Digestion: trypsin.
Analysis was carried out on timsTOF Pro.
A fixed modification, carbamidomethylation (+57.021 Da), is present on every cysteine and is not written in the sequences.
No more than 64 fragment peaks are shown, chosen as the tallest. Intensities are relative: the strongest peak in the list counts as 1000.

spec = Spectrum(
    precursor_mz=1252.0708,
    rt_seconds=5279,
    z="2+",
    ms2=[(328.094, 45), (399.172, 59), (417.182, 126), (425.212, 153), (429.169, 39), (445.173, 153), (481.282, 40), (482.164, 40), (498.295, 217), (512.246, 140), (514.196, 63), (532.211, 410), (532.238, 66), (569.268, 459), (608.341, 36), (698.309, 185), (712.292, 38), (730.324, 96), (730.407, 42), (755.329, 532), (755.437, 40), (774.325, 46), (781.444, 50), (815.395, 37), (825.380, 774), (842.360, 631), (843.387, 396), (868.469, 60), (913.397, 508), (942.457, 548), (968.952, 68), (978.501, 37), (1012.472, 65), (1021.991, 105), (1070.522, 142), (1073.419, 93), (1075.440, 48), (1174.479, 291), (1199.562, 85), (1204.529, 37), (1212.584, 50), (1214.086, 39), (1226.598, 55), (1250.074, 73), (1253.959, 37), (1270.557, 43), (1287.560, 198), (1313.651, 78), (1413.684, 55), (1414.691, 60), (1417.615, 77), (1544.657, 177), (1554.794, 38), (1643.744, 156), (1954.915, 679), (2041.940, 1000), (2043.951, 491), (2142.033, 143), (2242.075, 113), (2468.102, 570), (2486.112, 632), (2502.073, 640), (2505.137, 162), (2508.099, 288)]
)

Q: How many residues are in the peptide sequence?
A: Length: 23 residues.

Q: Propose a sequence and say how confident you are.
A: CTTVSPTIVQELTCASGEGSSYR
Confidence in the match: very strong

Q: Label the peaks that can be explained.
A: 425.212 y3, 512.246 y4, 569.268 y5, 698.309 y6, 755.329 y7, 842.360 y8, 913.397 y9, 968.952 y18-H2O 2+, 1012.472 y19-H2O 2+, 1070.522 b10-NH3, 1073.419 y10, 1174.479 y11, 1199.562 b11-NH3, 1287.560 y12, 1413.684 b13-NH3, 1414.691 b13-NH3 13C, 1544.657 y14, 1643.744 y15, 1954.915 y18, 2041.940 y19, 2242.075 y21

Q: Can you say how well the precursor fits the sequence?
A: Against the calculated m/z of 1252.0756, the error is -3.8 ppm.

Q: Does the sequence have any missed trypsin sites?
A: Missed sites: 0.

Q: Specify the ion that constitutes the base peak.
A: You are looking at y19 at m/z 2041.940, which corresponds to the last 19 residues (SPTIVQELTCASGEGSSYR), charge 1+.

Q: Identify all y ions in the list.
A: y3, y4, y5, y6, y7, y8, y9, y10, y11, y12, y14, y15, y18, y19 and y21.